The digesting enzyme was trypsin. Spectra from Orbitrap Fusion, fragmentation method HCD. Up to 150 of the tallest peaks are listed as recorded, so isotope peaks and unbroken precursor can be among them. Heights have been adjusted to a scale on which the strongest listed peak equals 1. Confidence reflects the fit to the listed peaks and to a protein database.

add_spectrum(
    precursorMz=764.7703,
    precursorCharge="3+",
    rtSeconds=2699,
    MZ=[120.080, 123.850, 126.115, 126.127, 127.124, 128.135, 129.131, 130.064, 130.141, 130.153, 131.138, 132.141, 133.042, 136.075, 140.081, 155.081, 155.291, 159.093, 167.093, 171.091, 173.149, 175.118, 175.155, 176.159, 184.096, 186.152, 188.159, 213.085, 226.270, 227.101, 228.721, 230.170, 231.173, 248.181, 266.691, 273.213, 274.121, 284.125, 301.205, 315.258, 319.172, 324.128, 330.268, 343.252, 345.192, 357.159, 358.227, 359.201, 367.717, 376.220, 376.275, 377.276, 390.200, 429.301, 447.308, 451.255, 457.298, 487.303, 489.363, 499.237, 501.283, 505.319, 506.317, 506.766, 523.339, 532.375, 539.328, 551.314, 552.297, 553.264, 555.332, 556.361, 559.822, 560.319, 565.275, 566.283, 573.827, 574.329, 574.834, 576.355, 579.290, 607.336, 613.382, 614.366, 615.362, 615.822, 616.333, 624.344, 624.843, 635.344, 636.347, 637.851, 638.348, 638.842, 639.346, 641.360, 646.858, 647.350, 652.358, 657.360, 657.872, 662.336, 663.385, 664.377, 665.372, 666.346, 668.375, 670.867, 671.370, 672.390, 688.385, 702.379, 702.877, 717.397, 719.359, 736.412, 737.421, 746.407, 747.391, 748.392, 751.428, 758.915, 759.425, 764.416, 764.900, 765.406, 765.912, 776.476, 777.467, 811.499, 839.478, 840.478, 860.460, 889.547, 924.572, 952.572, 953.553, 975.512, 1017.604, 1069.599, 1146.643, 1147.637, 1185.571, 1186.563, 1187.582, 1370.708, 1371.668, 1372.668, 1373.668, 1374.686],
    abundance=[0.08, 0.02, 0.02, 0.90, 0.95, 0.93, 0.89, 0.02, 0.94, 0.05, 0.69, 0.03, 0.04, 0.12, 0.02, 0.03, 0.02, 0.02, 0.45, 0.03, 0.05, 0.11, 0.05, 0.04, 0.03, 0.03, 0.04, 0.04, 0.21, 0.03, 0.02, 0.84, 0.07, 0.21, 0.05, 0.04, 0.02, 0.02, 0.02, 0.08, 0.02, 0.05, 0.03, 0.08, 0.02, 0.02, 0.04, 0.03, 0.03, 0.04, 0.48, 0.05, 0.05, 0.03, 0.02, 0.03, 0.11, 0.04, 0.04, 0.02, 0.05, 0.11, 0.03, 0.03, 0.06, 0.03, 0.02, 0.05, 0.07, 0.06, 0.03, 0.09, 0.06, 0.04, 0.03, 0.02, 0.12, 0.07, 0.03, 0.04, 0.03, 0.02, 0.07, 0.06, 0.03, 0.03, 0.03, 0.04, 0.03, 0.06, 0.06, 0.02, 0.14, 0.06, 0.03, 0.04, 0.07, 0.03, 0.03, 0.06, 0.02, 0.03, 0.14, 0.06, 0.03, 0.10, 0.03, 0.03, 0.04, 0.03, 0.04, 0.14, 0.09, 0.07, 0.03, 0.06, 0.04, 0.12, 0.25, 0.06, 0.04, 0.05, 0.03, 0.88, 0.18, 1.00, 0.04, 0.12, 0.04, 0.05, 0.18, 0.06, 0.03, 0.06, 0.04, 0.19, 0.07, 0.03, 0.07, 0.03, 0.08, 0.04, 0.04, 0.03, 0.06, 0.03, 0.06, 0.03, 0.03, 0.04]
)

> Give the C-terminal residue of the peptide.
The residue is lysine (K).

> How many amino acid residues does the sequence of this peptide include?
17 residues.

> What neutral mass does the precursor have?
It is 2291.289 Da, since (m/z − 1.00728) × 3 gives that value.

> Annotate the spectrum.
126.115: reporter ion
126.127: reporter ion
127.124: reporter ion
128.135: reporter ion
129.131: reporter ion
130.141: reporter ion
131.138: reporter ion
132.141: reporter ion+i
230.170: whole tag
231.173: whole tag+i
273.213: a1
284.125: int(GPE)
301.205: b1
358.227: b2
376.275: y1
377.276: y1+i
429.301: a3
457.298: b3
487.303: y2-H2O
505.319: y2
556.361: b4
573.827: b9²⁺
574.329: b9²⁺+i
574.834: b9²⁺+2i
576.355: y3
613.382: b5
638.348: b10²⁺
663.385: y4
670.867: y9²⁺
671.370: y9²⁺+i
702.379: b11²⁺
702.877: b11²⁺+i
758.915: b12²⁺
776.476: y5
839.478: b7
840.478: b7+i
860.460: y13-NH3²⁺
889.547: y6
924.572: a8
952.572: b8
1017.604: y7
1146.643: b9
1147.637: b9+i

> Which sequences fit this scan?
(+229.16)-AGVVGPELH(+57.02)EQLLSAEK(+229.16)
P(correct): 0.90
Could also be: none